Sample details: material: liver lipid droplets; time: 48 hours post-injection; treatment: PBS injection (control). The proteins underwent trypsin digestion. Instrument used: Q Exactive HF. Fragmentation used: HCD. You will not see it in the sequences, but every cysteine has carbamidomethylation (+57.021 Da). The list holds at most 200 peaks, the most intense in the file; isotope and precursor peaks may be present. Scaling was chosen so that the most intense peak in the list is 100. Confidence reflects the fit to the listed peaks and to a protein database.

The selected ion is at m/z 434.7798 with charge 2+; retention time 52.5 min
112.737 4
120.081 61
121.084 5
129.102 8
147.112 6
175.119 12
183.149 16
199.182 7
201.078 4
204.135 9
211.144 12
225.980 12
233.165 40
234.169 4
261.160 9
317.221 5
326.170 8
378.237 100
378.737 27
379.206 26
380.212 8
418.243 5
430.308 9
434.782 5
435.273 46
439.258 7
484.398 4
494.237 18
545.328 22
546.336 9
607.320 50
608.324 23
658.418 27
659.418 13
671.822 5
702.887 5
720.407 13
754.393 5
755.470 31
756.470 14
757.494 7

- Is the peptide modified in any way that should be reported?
  No modifications to list.

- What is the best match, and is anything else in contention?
  LPLDLLGK [99%]

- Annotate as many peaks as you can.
  378.237 [y7 2+], 755.470 [y7], 378.737 [y7 2+ isotope], 658.418 [y6], 545.328 [y5], 183.149 [a2], 756.470 [y7 isotope], 659.418 [y6 isotope], 211.144 [b2], 546.336 [y5 isotope], 204.135 [y2], 430.308 [y4], 129.102 [y1-H2O], 326.170 [int. PLD], 439.258 [b4], 147.112 [y1], 434.782 [precursor 2+], 317.221 [y3]